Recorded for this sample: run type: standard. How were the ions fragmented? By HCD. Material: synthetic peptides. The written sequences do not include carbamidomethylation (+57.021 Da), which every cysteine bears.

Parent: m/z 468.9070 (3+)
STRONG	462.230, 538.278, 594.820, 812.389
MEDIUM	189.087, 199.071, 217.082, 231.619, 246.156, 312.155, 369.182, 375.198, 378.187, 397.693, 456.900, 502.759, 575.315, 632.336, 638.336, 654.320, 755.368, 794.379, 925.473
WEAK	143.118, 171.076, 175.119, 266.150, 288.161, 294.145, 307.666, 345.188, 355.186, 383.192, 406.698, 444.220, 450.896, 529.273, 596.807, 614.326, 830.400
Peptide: ESLARDTGLSEAR
P(correct): 99%
Molecular formula: C56H97N19O23 | Calculated mass: 1403.7005 Da | Error: -0.9 ppm | Intensity explained: 89% | Residues whose order the peaks leave open: R5-T7
Fragment assignments: 175.119 = y1; 189.087 = a2; 199.071 = b2-18; 217.082 = b2; 231.619 = y4(2+); 246.156 = y2; 288.161 = y5(2+); 307.666 = y6-18(2+); 312.155 = b3-18; 375.198 = y3; 378.187 = b7-18(2+); 383.192 = b4-18; 406.698 = b8-18(2+); 444.220 = y4-18; 462.230 = y4; 502.759 = y9(2+); 529.273 = y10-18(2+); 538.278 = y10(2+); 575.315 = y5; 594.820 = y11(2+); 614.326 = y6-18; 632.336 = y6; 638.336 = y12(2+); 654.320 = b6-18; 755.368 = b7-18; 812.389 = b8-18; 830.400 = b8; 925.473 = b9-18